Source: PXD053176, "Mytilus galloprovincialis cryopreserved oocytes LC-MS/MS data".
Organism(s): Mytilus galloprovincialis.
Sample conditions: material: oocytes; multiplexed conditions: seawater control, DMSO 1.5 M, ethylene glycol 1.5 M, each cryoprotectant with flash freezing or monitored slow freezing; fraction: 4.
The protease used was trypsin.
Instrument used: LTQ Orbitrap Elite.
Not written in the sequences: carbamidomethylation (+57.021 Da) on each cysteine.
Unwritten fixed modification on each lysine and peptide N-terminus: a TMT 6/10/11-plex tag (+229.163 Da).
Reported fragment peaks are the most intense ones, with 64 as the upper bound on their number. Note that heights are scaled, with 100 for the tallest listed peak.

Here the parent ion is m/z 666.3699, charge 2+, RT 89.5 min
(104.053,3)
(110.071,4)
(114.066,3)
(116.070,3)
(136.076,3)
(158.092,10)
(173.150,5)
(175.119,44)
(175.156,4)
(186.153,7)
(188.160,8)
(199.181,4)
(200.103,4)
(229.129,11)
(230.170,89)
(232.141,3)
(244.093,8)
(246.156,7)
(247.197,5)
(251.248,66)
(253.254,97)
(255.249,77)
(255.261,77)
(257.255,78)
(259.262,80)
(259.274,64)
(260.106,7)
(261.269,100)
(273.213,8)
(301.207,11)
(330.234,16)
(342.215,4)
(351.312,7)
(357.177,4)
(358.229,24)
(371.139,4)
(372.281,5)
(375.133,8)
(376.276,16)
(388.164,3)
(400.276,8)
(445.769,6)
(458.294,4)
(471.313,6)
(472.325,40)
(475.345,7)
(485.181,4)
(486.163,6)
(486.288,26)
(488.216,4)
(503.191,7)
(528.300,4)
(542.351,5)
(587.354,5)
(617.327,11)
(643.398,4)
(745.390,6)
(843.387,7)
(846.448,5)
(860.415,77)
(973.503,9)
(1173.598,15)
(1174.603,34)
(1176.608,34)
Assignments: 104.053 is M immonium | 158.092 is y1-NH3 | 175.119 is y1 | 229.129 is y2-NH3 | 230.170 is tag ion | 246.156 is y2 | 330.234 is a1 | 342.215 is y3-NH3 | 357.177 is internal-QDI | 358.229 is b1 | 375.133 is internal-MQD | 388.164 is internal-QMQ | 458.294 is a2 | 472.325 is y4 | 486.288 is b2 | 488.216 is internal-MQDI | 503.191 is internal-QMQD | 587.354 is y5 | 617.327 is b3 | 745.390 is b4 | 843.387 is b5-NH3 | 846.448 is y7 | 860.415 is b5 | 973.503 is b6
Best candidate: QQMQDIIAR (prob. 99%)
Modified residues: only the fixed ones
Molecular formula: C53[13C]4H99N16[15N]O17S
Bonds covered: 8 of 8
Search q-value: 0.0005
Source protein: Far upstream element-binding protein (MGAL_10B027877, A0A8B6FWW3)
Protein's organism: Mytilus galloprovincialis
Observed mass: 1330.725 Da
Residues whose order the peaks leave open: none